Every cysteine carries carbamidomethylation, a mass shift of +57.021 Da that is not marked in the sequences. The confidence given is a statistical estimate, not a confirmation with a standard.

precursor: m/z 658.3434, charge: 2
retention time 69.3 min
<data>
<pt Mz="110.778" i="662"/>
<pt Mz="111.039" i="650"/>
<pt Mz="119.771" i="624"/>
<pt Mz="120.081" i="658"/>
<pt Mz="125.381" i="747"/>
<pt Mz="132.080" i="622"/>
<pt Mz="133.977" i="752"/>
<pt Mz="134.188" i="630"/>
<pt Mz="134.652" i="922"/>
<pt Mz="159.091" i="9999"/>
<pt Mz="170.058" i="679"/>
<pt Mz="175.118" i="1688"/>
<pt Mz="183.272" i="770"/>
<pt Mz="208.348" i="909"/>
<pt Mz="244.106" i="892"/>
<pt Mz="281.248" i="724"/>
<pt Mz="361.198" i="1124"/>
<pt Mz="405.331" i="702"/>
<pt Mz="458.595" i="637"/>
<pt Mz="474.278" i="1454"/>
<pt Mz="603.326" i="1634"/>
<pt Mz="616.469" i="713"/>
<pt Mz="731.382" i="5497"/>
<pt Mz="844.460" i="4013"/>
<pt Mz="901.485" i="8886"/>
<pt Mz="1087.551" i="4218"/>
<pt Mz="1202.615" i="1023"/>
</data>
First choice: LDWGLQELWR (0.99)
PTMs: none; Formula: C62H90N16O16; Mass error: +0.1 ppm; Organism: Homo sapiens
Peak identities: Imm-W (159.091), y1 (175.118), int WG (244.106), y2 (361.198), y3 (474.278), y4 (603.326), y5 (731.382), y6 (844.460), y7 (901.485), y8 (1087.551), y9 (1202.615)

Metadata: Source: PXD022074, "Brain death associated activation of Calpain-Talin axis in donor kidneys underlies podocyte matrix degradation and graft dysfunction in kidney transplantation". The sample was sourced from Homo sapiens. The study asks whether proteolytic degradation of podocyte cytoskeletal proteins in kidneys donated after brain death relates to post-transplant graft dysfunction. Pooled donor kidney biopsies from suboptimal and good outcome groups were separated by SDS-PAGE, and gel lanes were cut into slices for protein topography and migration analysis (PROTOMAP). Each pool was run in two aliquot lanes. Digested with trypsin. These spectra were measured on Q Exactive HF.